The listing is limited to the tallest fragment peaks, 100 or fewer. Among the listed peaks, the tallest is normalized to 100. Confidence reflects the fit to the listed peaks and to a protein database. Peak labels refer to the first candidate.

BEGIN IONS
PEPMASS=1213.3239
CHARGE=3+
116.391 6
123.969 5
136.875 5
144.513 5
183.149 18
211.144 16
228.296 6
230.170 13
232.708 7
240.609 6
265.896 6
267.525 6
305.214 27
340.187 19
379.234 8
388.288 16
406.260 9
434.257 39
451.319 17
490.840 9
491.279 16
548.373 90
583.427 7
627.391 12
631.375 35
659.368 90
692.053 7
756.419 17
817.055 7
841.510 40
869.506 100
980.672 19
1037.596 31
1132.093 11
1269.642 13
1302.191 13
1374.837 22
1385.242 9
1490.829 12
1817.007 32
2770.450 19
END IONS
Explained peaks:
451.319: y1
548.373: y2
980.672: y3
490.840: y3++
1374.837: y7
1817.007: y11
1385.242: y21++
434.257: b1
491.279: b2
659.368: b4
756.419: b5
869.506: b6
1037.596: b8
406.260: a1
631.375: a4
841.510: a6
183.149: PI-CO internal
211.144: PI internal
340.187: PLE internal
379.234: PAPI internal
627.391: GHK(tmtpro) internal
305.214: intact tag
Interpretation: (tmtpro)-EGPAPIPAPLEATGSEPTEDAEGHK(tmtpro)PK(tmtpro)
Posterior probability: 0.90
Elemental formula: C142[13C]21H260N34[15N]6O52; Monoisotopic mass: 3636.9457 Da; Intensity explained: 80%; Bond coverage: 11 of 26; Source protein: Na(+)/H(+) exchange regulatory cofactor NHE-RF3 (Pdzk1, Q9JIL4); Taxon: Mus musculus

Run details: The material is from Mus musculus. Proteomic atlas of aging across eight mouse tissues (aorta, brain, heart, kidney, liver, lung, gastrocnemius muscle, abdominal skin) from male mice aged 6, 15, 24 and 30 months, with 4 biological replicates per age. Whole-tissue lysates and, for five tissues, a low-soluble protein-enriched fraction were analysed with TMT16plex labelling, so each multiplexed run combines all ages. Sample conditions: strain: C57BL/6J; genotype: wild type; mixed in run: ages 6, 15, 24 and 30 months. The proteins had been digested by trypsin. Instrument: Orbitrap Fusion Lumos.